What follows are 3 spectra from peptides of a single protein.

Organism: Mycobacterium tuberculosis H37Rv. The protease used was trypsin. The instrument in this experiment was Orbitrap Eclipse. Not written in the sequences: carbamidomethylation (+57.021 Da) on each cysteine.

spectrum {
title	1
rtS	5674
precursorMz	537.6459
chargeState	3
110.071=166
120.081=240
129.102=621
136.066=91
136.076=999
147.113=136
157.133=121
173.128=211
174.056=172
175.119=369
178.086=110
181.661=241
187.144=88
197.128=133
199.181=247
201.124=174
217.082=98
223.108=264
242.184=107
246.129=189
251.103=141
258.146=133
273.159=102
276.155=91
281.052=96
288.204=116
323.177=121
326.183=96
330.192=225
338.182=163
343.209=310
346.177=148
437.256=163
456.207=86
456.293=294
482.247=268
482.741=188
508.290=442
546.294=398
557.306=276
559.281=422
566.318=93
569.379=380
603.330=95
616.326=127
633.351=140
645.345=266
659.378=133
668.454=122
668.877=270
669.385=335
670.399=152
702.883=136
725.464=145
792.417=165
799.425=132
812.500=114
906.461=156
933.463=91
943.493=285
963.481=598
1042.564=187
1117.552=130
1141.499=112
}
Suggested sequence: SREALIESGVLIPAR - high, 99%
Interpreted peaks:
ion	m/z
y1	175.119
y3	343.209
y4	456.293
y5	569.379
y6	668.454
y7	725.464
y8	812.500
b5	557.306
b6	670.399
b7	799.425
b9	943.493
b10	1042.564
y3-NH3	326.183
b3-H2O++	178.086

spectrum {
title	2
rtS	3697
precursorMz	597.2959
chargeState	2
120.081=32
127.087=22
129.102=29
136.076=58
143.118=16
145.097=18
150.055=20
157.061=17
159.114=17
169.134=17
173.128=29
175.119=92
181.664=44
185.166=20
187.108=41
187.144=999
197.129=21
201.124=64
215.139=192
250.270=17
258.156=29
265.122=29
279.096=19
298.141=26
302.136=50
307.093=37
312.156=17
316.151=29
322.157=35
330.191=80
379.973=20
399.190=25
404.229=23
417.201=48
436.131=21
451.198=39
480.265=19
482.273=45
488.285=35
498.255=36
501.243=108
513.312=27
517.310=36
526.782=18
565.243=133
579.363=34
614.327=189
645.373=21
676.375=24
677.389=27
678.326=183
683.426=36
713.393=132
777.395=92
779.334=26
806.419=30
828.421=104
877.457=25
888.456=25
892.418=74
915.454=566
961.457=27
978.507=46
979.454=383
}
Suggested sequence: TLSDVLNEM[+15.9949]R - high, 99%
Interpreted peaks:
ion	m/z
y1	175.119
y2	322.157
y3	451.198
y4	565.243
y5	678.326
y6	777.395
y7	892.418
y8	979.454
b2	215.139
b4	417.201
y2-CH4SO	258.156
y4-CH4SO	501.243
y5-CH4SO	614.327
y6-CH4SO	713.393
y7-CH4SO	828.421
y8-CH4SO	915.454
b2-H2O	197.129
b4-H2O	399.190
b5-H2O	498.255
a2	187.144
int. LS-CO	173.128
int. LS	201.124
int. LSD-H2O	298.141
int. SDV	302.136
int. LSD	316.151

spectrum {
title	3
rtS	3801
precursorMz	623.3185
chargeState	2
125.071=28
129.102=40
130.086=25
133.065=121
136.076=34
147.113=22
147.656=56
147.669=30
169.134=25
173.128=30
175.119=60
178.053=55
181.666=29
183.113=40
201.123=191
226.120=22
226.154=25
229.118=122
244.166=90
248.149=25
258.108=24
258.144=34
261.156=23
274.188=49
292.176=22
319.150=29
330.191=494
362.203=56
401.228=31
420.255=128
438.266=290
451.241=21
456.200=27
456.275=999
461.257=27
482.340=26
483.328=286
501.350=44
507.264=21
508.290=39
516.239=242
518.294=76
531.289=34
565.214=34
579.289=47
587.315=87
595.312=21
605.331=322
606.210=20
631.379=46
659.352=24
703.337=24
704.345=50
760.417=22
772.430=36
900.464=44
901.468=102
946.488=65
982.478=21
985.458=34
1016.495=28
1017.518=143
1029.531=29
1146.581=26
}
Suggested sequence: VEAGEELGVTNK - high, 99%
Interpreted peaks:
ion	m/z
y1	147.113
y2	261.156
y3	362.203
y5	518.294
y6	631.379
y7	760.417
y9	946.488
y10	1017.518
b2	229.118
y1-H2O	129.102
y1-NH3	130.086
a2	201.123

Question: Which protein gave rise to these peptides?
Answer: Antitoxin VapB47 (vapB47, P9WF23).

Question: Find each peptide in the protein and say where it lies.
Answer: VEAGEELGVTNK (27-38), SREALIESGVLIPAR (54-68), TLSDVLNEMR (87-96).

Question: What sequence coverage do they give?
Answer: Residues covered: 37; residues in the protein: 99; coverage: 37%.